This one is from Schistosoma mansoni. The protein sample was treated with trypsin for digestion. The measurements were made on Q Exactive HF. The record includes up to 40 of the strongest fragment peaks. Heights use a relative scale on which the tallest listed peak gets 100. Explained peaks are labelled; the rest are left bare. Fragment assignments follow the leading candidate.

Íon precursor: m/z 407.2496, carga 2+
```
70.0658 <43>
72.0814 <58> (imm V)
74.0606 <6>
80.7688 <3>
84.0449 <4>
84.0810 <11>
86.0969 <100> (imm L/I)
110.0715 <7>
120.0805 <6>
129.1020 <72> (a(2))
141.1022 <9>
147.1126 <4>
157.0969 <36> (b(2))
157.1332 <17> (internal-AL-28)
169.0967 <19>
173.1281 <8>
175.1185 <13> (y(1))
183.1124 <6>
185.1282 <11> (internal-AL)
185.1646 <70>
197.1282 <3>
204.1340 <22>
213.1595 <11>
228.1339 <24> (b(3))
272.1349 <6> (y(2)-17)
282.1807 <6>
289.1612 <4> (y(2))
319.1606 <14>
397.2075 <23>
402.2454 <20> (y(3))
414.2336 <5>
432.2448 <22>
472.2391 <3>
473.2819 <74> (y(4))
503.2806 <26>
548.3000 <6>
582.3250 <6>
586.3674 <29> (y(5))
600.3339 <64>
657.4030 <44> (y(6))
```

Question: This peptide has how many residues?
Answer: The peptide has 8 residues.

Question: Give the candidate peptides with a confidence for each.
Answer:
  GVALAINR | 99%

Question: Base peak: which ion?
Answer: m/z 86.0969 represents imm L/I, namely the immonium ion of leucine or isoleucine.